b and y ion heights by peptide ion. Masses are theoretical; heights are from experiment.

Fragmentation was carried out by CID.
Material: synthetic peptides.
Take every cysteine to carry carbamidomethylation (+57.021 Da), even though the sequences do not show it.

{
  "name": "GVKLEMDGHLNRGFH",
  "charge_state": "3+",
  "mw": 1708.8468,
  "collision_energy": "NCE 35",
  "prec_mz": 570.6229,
  "peaks": {"264.163": [1, "b5++"], "285.192": [2, "b3"], "303.145": [1, "y2"], "360.167": [2, "y3"], "372.201": [2, "y6++"], "387.197": [1, "b7++"], "398.276": [11, "b4"], "440.730": [3, "y7++"], "469.241": [61, "y8++"], "484.237": [9, "b9++"], "516.268": [3, "y4"], "526.755": [5, "y9++"], "527.319": [8, "b5"], "540.779": [5, "b10++"], "592.275": [16, "y10++"], "597.800": [1, "b11++"], "630.311": [9, "y5"], "656.796": [40, "y11++"], "658.359": [4, "b6"], "675.851": [2, "b12++"], "704.362": [13, "b13++"], "713.338": [100, "y12++"], "743.395": [11, "y6"], "773.386": [17, "b7"], "777.386": [54, "y13++"], "777.896": [54, "b14++"], "830.408": [1, "b8"], "880.454": [8, "y7"], "937.475": [3, "y8"], "967.467": [1, "b9"], "1052.502": [1, "y9"], "1080.551": [1, "b10"], "1183.542": [1, "y10"], "1194.594": [1, "b11"]}
}

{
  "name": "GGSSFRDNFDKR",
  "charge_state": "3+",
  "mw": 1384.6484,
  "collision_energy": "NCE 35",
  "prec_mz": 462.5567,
  "peaks": {"152.111": [5, "y2++"], "175.119": [10, "y1"], "202.082": [4, "b3"], "209.624": [1, "y3++"], "283.158": [7, "y4++"], "289.114": [1, "b4"], "296.646": [1, "b6++"], "303.214": [63, "y2"], "340.180": [46, "y5++"], "354.159": [1, "b7++"], "397.693": [2, "y6++"], "411.180": [1, "b8++"], "436.183": [2, "b5"], "475.744": [14, "y7++"], "484.715": [1, "b9++"], "542.228": [18, "b10++"], "549.278": [48, "y8++"], "565.309": [7, "y4"], "592.794": [100, "y9++"], "606.276": [1, "b11++"], "636.310": [68, "y10++"], "664.821": [2, "y11++"], "679.352": [1, "y5"], "707.311": [24, "b7"], "794.379": [2, "y6"], "821.354": [3, "b8"], "950.480": [1, "y7"], "968.422": [1, "b9"], "1083.449": [4, "b10"], "1097.549": [1, "y8"]}
}

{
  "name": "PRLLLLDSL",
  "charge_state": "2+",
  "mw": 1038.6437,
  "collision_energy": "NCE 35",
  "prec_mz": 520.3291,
  "peaks": {"219.134": [35, "y2"], "240.668": [1, "b4++"], "254.161": [6, "b2"], "297.210": [2, "b5++"], "334.161": [21, "y3"], "353.752": [5, "b6++"], "367.245": [3, "b3"], "411.266": [42, "b7++"], "447.245": [18, "y4"], "454.782": [100, "b8++"], "480.329": [25, "b4"], "560.329": [13, "y5"], "593.413": [58, "b5"], "673.413": [2, "y6"], "706.497": [93, "b6"], "786.497": [5, "y7"], "821.524": [67, "b7"], "908.556": [23, "b8"], "942.598": [1, "y8"]}
}

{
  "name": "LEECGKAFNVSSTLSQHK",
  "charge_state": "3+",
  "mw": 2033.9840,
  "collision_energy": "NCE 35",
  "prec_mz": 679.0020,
  "peaks": {"243.134": [17, "b2"], "250.135": [1, "y4++"], "284.172": [6, "y2"], "306.677": [2, "y5++"], "357.201": [8, "y6++"], "359.165": [3, "b6++"], "372.177": [10, "b3"], "412.230": [4, "y3"], "444.233": [18, "y8++"], "468.218": [3, "b8++"], "493.767": [11, "y9++"], "499.262": [41, "y4"], "525.240": [11, "b9++"], "532.207": [15, "b4"], "550.788": [18, "y10++"], "574.774": [27, "b10++"], "589.229": [5, "b5"], "612.346": [30, "y5"], "618.290": [20, "b11++"], "624.323": [18, "y11++"], "659.841": [29, "y12++"], "712.330": [6, "b13++"], "713.394": [31, "y6"], "717.324": [8, "b6"], "723.889": [12, "y13++"], "752.399": [23, "y14++"], "788.361": [17, "b7"], "800.426": [48, "y7"], "812.388": [8, "b15++"], "832.415": [44, "y15++"], "876.417": [9, "b16++"], "887.458": [100, "y8"], "896.936": [96, "y16++"], "935.429": [12, "b8"], "944.947": [18, "b17++"], "961.457": [18, "y17++"], "986.527": [13, "y9"], "1049.472": [13, "b9"], "1100.569": [5, "y10"], "1148.541": [7, "b10"], "1235.573": [2, "b11"], "1247.638": [1, "y11"], "1318.675": [3, "y12"], "1322.604": [1, "b12"], "1423.652": [1, "b13"], "1446.770": [1, "y13"], "1536.736": [1, "b14"]}
}

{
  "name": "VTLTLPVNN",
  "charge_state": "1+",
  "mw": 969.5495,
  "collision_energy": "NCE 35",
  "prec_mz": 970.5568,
  "peaks": {"314.207": [1, "b3"], "346.172": [1, "y3"], "415.255": [1, "b4"], "443.225": [100, "y4"], "528.339": [5, "b5"], "556.309": [7, "y5"], "625.392": [2, "b6"], "657.357": [3, "y6"], "724.460": [3, "b7"], "770.441": [3, "y7"], "838.503": [11, "b8"]}
}

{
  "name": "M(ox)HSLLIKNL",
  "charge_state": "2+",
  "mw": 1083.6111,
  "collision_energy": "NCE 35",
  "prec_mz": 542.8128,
  "peaks": {"243.112": [2, "b4++"], "244.166": [2, "y4++"], "246.145": [24, "y2"], "285.102": [30, "b2"], "299.655": [1, "b5++"], "356.197": [5, "b6++"], "357.250": [16, "y6++"], "372.134": [9, "b3"], "374.240": [48, "y3"], "420.244": [10, "b7++"], "477.266": [38, "b8++"], "485.218": [12, "b4"], "487.324": [20, "y4"], "598.302": [35, "b5"], "600.408": [12, "y5"], "711.386": [100, "b6"], "713.492": [14, "y6"], "800.524": [33, "y7"], "839.481": [36, "b7"], "937.583": [2, "y8"], "953.524": [1, "b8"]}
}

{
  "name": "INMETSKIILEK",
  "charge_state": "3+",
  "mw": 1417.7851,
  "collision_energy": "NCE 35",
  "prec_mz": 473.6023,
  "peaks": {"147.113": [2, "y1"], "195.123": [1, "y3++"], "228.134": [16, "b2"], "251.665": [1, "y4++"], "276.155": [3, "y2"], "308.207": [2, "y5++"], "359.175": [4, "b3"], "372.255": [1, "y6++"], "389.239": [4, "y3"], "402.700": [3, "b7++"], "415.771": [3, "y7++"], "459.242": [5, "b8++"], "466.295": [8, "y8++"], "488.217": [1, "b4"], "502.324": [5, "y4"], "530.816": [9, "y9++"], "572.326": [2, "b10++"], "589.265": [1, "b5"], "596.336": [60, "y10++"], "615.408": [4, "y5"], "636.847": [1, "b11++"], "653.358": [100, "y11++"], "676.297": [1, "b6"], "743.503": [1, "y6"], "804.392": [1, "b7"], "830.535": [1, "y7"], "917.476": [1, "b8"], "931.582": [1, "y8"], "1030.560": [1, "b9"], "1060.625": [1, "y9"], "1143.644": [1, "b10"]}
}

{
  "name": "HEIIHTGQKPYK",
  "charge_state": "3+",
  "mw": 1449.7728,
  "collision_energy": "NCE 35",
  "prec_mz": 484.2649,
  "peaks": {"147.113": [4, "y1"], "204.118": [1, "y3++"], "247.142": [1, "b4++"], "267.109": [25, "b2"], "268.166": [4, "y4++"], "310.176": [1, "y2"], "315.672": [48, "b5++"], "332.195": [5, "y5++"], "360.706": [4, "y6++"], "366.195": [36, "b6++"], "380.193": [11, "b3"], "394.706": [8, "b7++"], "407.229": [38, "y3"], "411.229": [57, "y7++"], "458.735": [9, "b8++"], "479.759": [8, "y8++"], "493.277": [35, "b4"], "522.783": [19, "b9++"], "535.324": [6, "y4"], "536.301": [10, "y9++"], "571.309": [3, "b10++"], "592.843": [20, "y10++"], "630.336": [34, "b5"], "652.841": [100, "b11++"], "657.364": [48, "y11++"], "663.382": [12, "y5"], "720.404": [31, "y6"], "731.383": [1, "b6"], "788.405": [1, "b7"], "821.452": [36, "y7"], "916.464": [3, "b8"], "958.510": [1, "y8"], "1044.558": [4, "b9"]}
}

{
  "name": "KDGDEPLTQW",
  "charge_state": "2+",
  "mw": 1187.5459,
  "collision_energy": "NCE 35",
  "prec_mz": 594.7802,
  "peaks": {"205.097": [21, "y1"], "244.129": [1, "b2"], "301.151": [1, "b3"], "321.640": [1, "b6++"], "333.156": [15, "y2"], "378.182": [1, "b7++"], "416.178": [6, "b4"], "428.706": [3, "b8++"], "434.203": [14, "y3"], "492.735": [9, "b9++"], "545.220": [47, "b5"], "547.287": [2, "y4"], "642.273": [2, "b6"], "644.340": [47, "y5"], "755.357": [44, "b7"], "773.383": [4, "y6"], "856.405": [44, "b8"], "888.410": [1, "y7"], "945.431": [1, "y8"], "984.463": [100, "b9"], "1060.458": [1, "y9"]}
}

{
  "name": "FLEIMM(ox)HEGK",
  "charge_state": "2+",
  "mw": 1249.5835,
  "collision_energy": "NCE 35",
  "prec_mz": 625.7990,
  "peaks": {"204.134": [10, "y2"], "261.160": [43, "b2"], "309.139": [1, "y5++"], "333.177": [9, "y3"], "374.659": [3, "y6++"], "390.202": [43, "b3"], "431.202": [4, "y7++"], "470.236": [19, "y4"], "495.723": [63, "y8++"], "503.286": [17, "b4"], "524.236": [4, "b8++"], "552.265": [30, "y9++"], "552.746": [30, "b9++"], "617.271": [66, "y5"], "634.327": [2, "b5"], "748.312": [79, "y6"], "781.362": [9, "b6"], "861.396": [76, "y7"], "918.421": [13, "b7"], "990.438": [100, "y8"], "1047.464": [29, "b8"], "1103.522": [4, "y9"], "1104.485": [8, "b9"]}
}